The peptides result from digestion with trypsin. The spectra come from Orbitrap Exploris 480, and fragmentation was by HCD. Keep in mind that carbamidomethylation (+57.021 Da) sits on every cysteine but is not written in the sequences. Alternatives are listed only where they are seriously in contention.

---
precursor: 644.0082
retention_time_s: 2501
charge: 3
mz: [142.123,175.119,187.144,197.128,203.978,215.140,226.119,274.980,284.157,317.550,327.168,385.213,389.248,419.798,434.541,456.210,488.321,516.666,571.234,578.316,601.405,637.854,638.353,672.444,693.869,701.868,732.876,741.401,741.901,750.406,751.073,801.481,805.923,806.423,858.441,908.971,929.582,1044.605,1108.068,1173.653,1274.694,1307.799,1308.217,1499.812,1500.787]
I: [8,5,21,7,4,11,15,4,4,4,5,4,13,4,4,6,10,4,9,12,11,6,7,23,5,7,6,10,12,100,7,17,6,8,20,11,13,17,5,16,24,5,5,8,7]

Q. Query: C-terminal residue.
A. R, that is, arginine.

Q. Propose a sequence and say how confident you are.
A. LTSEPQTEDKEALVTIR
P(correct): 99%

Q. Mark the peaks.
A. 175.119 (y(1)), 389.248 (y(3)), 488.321 (y(4)), 601.405 (y(5)), 672.444 (y(6)), 801.481 (y(7)), 929.582 (y(8)), 1044.605 (y(9)), 1173.653 (y(10)), 1274.694 (y(11)), 637.854 (y(11)++), 1499.812 (y(13)), 750.406 (y(13)++), 858.441 (y(15)++), 908.971 (y(16)++), 215.140 (b(2)), 578.316 (y(10)-H2O++), 741.401 (y(13)-H2O++), 741.901 (y(13)-NH3++), 805.923 (y(14)-H2O++), 806.423 (y(14)-NH3++), 197.128 (b(2)-H2O), 284.157 (b(3)-H2O), 187.144 (a(2)), 226.119 (internal PQ), 327.168 (internal PQT), 456.210 (internal EPQT), 571.234 (internal PQTED), 638.353 (y(11)++ 13C)

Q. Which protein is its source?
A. Ataxin-10 (Atxn10, Q9ER24), residues 289 to 305.